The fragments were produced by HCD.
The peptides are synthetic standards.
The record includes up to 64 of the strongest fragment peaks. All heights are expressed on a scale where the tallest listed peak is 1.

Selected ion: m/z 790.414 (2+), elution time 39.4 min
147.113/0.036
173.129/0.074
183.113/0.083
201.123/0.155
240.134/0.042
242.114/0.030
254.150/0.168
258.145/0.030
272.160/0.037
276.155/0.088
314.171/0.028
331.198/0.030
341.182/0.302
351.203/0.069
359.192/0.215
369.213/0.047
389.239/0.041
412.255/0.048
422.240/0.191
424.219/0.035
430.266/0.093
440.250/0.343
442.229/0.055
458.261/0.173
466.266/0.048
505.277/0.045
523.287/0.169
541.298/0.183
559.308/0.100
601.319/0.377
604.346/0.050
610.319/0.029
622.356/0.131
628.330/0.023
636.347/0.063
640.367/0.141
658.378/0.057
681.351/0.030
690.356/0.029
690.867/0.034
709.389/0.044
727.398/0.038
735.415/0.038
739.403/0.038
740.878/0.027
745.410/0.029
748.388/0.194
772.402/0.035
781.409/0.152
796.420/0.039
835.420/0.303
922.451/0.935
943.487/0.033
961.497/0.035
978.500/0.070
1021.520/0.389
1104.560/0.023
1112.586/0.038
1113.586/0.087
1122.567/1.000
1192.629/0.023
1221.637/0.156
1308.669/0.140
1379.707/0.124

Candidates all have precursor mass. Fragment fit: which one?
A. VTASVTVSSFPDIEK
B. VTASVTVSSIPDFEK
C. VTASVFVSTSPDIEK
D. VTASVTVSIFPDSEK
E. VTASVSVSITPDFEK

The peptide is VTASVTVSSFPDIEK (A). A count of matched b and y ions gives 21 for A, 19 for B, 14 for C, 18 for D and 12 for E.

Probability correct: 0.99
Fragment matches: y1 at 147.11, y2 at 276.16, y3 at 389.24, y5 at 601.32, y6 at 748.39, y7 at 835.42, y8 at 922.45, y9 at 1021.52, y10 at 1122.57, y11 at 1221.64, y12 at 1308.67, y13 at 1379.71, y13^2 at 690.36, y14^2 at 740.88, b2 at 201.12, b3 at 272.16, b4 at 359.19, b5 at 458.26, b6 at 559.31, b7 at 658.38, b8 at 745.41, y2-H2O at 258.15, y10-H2O at 1104.56, y13-H2O^2 at 681.35, b2-H2O at 183.11, b3-H2O at 254.15, b4-H2O at 341.18, b5-H2O at 440.25, b6-H2O at 541.30, b7-H2O at 640.37, b8-H2O at 727.40, b10-H2O at 961.50, a2 at 173.13, a4 at 331.20, a5 at 430.27, prec-H2O^2 at 781.41